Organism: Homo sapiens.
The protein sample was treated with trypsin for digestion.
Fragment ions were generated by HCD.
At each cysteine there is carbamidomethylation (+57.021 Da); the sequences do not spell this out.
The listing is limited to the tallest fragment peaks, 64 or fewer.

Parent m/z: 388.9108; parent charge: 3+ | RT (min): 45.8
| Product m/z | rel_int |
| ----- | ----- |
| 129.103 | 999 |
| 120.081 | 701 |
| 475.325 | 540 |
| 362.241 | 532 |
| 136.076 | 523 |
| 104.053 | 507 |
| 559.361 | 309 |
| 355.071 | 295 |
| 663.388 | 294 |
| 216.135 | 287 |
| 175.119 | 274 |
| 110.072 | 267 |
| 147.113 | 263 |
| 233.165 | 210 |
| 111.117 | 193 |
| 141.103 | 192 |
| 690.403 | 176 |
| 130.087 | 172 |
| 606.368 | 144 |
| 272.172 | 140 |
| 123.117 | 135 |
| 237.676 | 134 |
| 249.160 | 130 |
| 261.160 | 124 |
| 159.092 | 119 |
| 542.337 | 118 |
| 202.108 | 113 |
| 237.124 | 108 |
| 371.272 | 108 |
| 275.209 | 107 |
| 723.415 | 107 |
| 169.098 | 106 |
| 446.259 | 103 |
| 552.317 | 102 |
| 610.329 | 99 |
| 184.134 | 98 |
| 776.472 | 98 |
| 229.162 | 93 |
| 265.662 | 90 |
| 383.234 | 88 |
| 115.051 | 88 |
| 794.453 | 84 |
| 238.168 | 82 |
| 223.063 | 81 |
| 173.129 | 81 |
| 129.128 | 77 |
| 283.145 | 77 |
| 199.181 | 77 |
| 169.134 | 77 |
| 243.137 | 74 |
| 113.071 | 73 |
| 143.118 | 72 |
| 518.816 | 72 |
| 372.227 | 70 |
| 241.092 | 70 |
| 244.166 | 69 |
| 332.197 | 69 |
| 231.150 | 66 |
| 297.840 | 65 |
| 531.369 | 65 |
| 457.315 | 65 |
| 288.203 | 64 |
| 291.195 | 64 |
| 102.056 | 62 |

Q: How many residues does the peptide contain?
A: 10 amino acid residues.

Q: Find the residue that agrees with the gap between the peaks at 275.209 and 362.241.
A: Between the peaks lies a gap of 87.032, matching serine (S), for which the residue mass is 87.032.

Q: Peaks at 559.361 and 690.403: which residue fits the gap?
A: The interval measures 131.042 and matches methionine (M), residue mass 131.040.

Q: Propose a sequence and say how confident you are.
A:
1. KLFIGMISKK [0.99]

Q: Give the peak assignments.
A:
immonium M 104.053
immonium F 120.081
y(1)-H2O 129.103
y(1)-NH3 130.087
y(1) 147.113
internal SK 216.135
y(4)-H2O++ 229.162
internal LF-CO 233.165
y(4)++ 238.168
internal LF 261.160
y(2) 275.209
y(6)++ 332.197
y(3) 362.241
b(3)-NH3 372.227
prec-NH3+++ 383.234
y(4)-H2O 457.315
y(4) 475.325
y(9)++ 518.816
a(5) 531.369
b(5)-NH3 542.337
b(5) 559.361
y(5) 606.368
y(6) 663.388
b(6) 690.403
y(7) 776.472

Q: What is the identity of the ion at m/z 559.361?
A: The peak at m/z 559.361 is b(5): the first 5 residues (KLFIG), charge 1+.

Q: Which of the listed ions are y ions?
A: y1, y2, y3, y4, y5, y6, y7 and y9.

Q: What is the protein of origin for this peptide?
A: CUGBP Elav-like family member 1 (CELF1, Q92879), residues 109 to 118.

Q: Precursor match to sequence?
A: The calculated m/z is 388.9106, so the error is +0.5 ppm.